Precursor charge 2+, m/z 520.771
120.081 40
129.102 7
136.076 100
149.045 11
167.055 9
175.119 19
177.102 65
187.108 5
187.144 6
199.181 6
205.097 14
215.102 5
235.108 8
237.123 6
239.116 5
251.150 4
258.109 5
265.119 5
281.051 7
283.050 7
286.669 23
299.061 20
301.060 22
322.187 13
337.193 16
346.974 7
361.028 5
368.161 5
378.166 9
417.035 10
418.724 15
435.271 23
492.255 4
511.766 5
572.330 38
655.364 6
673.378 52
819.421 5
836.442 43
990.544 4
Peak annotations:
- y1+ +R, 175.119
- y2+ +F, 322.187
- y3+ +L, 435.271
- y4+ +H, 572.330
- y4++, 286.669
- y5+ +T, 673.378
- y5++, 337.193
- y6+ +Y, 836.442
- y6++, 418.724
- y7++ +F, 492.255
- b2+ +GF, 205.097
- b3+ +Y, 368.161
- y5-H2O+, 655.364
- y6-NH3+, 819.421
- a2+, 177.102
- precursor-H2O++, 511.766
- internal-YT-CO, 237.123
- internal-TH, 239.116
- internal-HL, 251.150
- internal-YT, 265.119
- Imm-F, 120.081
- Imm-Y, 136.076
Best match: GFYTHLFR - 0.99
Chemical formula: C51H69N13O11; Explained intensity: 77%; Backbone bonds with an ion: 7 of 7; Protein's organism: Dicentrarchus labrax; Observed mass: 1039.527 Da

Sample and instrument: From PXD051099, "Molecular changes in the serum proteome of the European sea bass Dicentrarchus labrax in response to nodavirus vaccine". Material from Dicentrarchus labrax was analysed. Conditions of this sample: material: blood serum. The peptides result from digestion with trypsin. Tandem mass spectra were obtained on Orbitrap Exploris 480.